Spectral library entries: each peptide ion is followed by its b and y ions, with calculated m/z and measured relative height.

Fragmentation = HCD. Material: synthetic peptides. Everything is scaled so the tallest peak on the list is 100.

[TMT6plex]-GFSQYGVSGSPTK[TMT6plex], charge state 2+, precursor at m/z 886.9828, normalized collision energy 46
BEGIN PEAKS
<p m="287.1917" h="100"/> "b1"
<p m="376.2757" h="58"/> "y1"
<p m="434.2601" h="61"/> "b2"
<p m="477.3234" h="17"/> "y2"
<p m="521.2921" h="64"/> "b3"
<p m="574.3762" h="51"/> "y3"
<p m="649.3507" h="75"/> "b4"
<p m="661.4082" h="7"/> "y4"
<p m="718.4297" h="8"/> "y5"
<p m="805.4617" h="12"/> "y6"
<p m="812.4140" h="27"/> "b5"
<p m="869.4355" h="44"/> "b6"
<p m="961.5516" h="3"/> "y8"
<p m="968.5039" h="7"/> "b7"
<p m="1055.5359" h="4"/> "b8"
<p m="1112.5574" h="3"/> "b9"
END PEAKS

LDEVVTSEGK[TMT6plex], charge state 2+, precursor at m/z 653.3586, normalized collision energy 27
BEGIN PEAKS
<p m="229.1183" h="23"/> "b2"
<p m="358.1609" h="44"/> "b3"
<p m="375.7134" h="2"/> "y5^2"
<p m="376.2757" h="7"/> "y1"
<p m="425.2476" h="2"/> "y6^2"
<p m="433.2972" h="50"/> "y2"
<p m="457.2293" h="45"/> "b4"
<p m="474.7818" h="1"/> "y7^2"
<p m="539.3031" h="1"/> "y8^2"
<p m="556.2977" h="14"/> "b5"
<p m="562.3398" h="30"/> "y3"
<p m="649.3718" h="53"/> "y4"
<p m="657.3454" h="6"/> "b6"
<p m="744.3774" h="1"/> "b7"
<p m="750.4195" h="100"/> "y5"
<p m="849.4879" h="46"/> "y6"
<p m="873.4200" h="1"/> "b8"
<p m="948.5563" h="5"/> "y7"
END PEAKS

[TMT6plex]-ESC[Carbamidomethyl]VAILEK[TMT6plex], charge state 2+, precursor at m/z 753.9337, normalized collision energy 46
BEGIN PEAKS
<p m="359.2128" h="63"/> "b1"
<p m="376.2757" h="36"/> "y1"
<p m="446.2448" h="41"/> "b2"
<p m="505.3183" h="19"/> "y2"
<p m="606.2755" h="100"/> "b3"
<p m="618.4024" h="15"/> "y3"
<p m="705.3439" h="57"/> "b4"
<p m="731.4865" h="5"/> "y4"
<p m="776.3810" h="55"/> "b5"
<p m="802.5236" h="4"/> "y5"
<p m="889.4651" h="7"/> "b6"
<p m="1002.5491" h="2"/> "b7"
END PEAKS

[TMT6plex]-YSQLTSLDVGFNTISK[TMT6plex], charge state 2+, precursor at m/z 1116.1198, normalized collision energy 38
BEGIN PEAKS
<p m="376.2757" h="62"/> "y1"
<p m="393.2336" h="62"/> "b1"
<p m="463.3078" h="99"/> "y2"
<p m="480.2656" h="47"/> "b2"
<p m="576.3918" h="34"/> "y3"
<p m="608.3242" h="100"/> "b3"
<p m="677.4395" h="25"/> "y4"
<p m="721.4082" h="55"/> "b4"
<p m="791.4824" h="26"/> "y5"
<p m="822.4559" h="38"/> "b5"
<p m="909.4879" h="29"/> "b6"
<p m="938.5508" h="12"/> "y6"
<p m="995.5723" h="38"/> "y7"
<p m="1022.5720" h="11"/> "b7"
<p m="1094.6407" h="31"/> "y8"
<p m="1137.5989" h="59"/> "b8"
<p m="1209.6677" h="13"/> "y9"
<p m="1236.6674" h="10"/> "b9"
<p m="1293.6888" h="7"/> "b10"
<p m="1322.7517" h="4"/> "y10"
<p m="1409.7838" h="6"/> "y11"
<p m="1510.8314" h="6"/> "y12"
END PEAKS

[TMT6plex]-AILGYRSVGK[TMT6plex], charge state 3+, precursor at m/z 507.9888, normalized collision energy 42
BEGIN PEAKS
<p m="301.2073" h="60"/> "b1"
<p m="376.2757" h="17"/> "y1"
<p m="388.2530" h="4"/> "y5^2"
<p m="414.2914" h="68"/> "b2"
<p m="433.2972" h="100"/> "y2"
<p m="452.2843" h="18"/> "b6^2"
<p m="469.7847" h="4"/> "y6^2"
<p m="495.8003" h="5"/> "b7^2"
<p m="498.2954" h="8"/> "y7^2"
<p m="527.3754" h="38"/> "b3"
<p m="532.3656" h="32"/> "y3"
<p m="545.3345" h="1"/> "b8^2"
<p m="554.8375" h="12"/> "y8^2"
<p m="573.8453" h="3"/> "b9^2"
<p m="584.3969" h="65"/> "b4"
<p m="611.3795" h="14"/> "y9^2"
<p m="619.3976" h="51"/> "y4"
<p m="747.4603" h="13"/> "b5"
<p m="995.5836" h="2"/> "y7"
<p m="1108.6676" h="1"/> "y8"
END PEAKS